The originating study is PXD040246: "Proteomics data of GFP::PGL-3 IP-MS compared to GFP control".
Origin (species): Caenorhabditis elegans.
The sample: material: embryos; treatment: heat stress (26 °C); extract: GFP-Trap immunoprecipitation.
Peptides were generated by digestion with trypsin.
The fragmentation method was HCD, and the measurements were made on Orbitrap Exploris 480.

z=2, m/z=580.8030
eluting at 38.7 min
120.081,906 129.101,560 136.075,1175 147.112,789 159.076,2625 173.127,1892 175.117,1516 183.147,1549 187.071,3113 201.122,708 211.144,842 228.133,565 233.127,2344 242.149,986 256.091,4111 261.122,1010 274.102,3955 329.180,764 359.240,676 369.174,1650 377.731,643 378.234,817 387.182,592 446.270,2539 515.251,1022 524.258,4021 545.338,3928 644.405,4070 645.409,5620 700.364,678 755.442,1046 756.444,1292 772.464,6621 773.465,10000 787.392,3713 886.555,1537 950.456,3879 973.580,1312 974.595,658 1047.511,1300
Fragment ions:
ion	m/z
y9²⁺	524.258
y8	950.456
y7	787.392
a2	183.147
y9	1047.511
imm Y	136.075
y9-H2O²⁺	515.251
imm F	120.081
b2	211.144
y1	147.112
y6	700.364
y1-H2O	129.101
Sequences that fit:
- LPYSTAYAFK, 0.99
Modified residues: none; Molecular formula: C57H81N11O15; Explained intensity: 23%; Bond coverage: 5 of 9; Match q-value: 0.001; Order not shown by the fragments: T5-F9